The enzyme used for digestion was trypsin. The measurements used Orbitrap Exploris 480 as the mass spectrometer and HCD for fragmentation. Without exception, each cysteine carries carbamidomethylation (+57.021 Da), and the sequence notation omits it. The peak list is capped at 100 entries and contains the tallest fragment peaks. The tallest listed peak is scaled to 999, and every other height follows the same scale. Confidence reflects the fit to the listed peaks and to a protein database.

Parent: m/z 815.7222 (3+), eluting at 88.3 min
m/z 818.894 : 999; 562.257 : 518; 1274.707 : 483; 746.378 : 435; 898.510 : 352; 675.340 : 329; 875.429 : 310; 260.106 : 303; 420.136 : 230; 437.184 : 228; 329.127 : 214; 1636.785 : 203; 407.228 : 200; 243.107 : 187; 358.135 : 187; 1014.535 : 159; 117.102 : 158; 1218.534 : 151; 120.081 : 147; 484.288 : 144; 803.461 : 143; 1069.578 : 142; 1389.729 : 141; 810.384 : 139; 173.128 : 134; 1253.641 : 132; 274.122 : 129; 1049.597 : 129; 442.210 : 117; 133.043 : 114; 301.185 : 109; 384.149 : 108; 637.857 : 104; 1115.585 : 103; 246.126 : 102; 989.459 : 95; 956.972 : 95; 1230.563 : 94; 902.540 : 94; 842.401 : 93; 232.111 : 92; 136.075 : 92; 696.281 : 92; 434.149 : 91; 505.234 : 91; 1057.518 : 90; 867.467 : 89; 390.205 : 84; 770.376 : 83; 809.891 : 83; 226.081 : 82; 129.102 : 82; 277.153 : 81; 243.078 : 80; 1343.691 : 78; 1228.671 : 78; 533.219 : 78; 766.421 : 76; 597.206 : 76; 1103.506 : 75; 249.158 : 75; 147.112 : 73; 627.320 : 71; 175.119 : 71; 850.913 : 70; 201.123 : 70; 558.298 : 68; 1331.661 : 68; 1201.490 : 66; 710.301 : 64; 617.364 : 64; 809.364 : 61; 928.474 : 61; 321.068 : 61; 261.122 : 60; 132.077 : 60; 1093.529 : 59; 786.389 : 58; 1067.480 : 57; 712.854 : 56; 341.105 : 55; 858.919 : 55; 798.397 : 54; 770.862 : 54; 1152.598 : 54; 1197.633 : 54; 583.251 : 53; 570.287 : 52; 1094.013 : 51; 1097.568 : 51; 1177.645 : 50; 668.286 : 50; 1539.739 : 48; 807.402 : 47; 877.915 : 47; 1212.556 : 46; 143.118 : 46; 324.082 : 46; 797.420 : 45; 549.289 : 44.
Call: VCCIYLPN(deam)GNPVETEKYPYK, 50%; else VCCLYLPN(deam)GNPVETEKYPYK, 50%
Mass alone cannot separate the I and L versions.
Neutral mass: 2444.145 Da
Peak assignments for the leading candidate: 147.112: y1; 407.228: y3; 570.287: y4; 928.474: y7; 1057.518: y8; 1253.641: y10; 627.320: y10²⁺; 712.854: y12²⁺; 1539.739: y13; 770.376: y13²⁺; 1636.785: y14; 818.894: y14²⁺; 875.429: y15²⁺; 956.972: y16²⁺; 1093.529: y18²⁺; 260.106: b2; 420.136: b3; 533.219: b4; 696.281: b5; 809.364: b6; 129.102: y1-H2O; 390.205: y3-NH3; 675.340: y11-H2O²⁺; 809.891: y14-H2O²⁺; 810.384: y14-NH3²⁺; 232.111: a2; 668.286: a5; 384.149: PN(deam)GN internal; 434.149: CCI internal; 437.184: CIY internal; 133.043: imm(C(cam)); 136.075: imm(Y)